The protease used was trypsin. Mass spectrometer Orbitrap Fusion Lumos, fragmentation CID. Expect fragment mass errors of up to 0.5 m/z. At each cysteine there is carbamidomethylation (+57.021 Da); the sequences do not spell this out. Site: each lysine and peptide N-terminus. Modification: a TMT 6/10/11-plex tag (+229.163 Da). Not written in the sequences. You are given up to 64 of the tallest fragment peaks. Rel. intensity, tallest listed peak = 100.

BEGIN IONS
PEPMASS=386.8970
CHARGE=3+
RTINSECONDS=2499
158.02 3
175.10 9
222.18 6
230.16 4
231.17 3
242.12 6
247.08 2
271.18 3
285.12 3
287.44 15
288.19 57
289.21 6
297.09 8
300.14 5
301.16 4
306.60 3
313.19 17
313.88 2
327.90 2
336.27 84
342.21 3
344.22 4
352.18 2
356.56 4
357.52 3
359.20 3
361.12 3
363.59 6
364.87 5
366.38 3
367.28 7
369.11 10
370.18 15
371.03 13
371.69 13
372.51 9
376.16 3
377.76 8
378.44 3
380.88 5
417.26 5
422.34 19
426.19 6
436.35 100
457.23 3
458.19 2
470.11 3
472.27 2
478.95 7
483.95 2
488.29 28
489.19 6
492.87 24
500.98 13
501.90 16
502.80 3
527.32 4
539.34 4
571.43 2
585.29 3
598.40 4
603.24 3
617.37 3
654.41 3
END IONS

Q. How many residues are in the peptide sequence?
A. It has 8 residues.

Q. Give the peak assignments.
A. 175.10 y1 | 288.19 y2 | 417.26 y3 | 488.29 y4 | 603.24 y5 | 336.27 b4^2+ | 371.69 b5^2+ | 436.35 b6^2+ | 492.87 b7^2+ | 489.19 y4 isotope

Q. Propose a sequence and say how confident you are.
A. GRLDAELR (prob. 99%)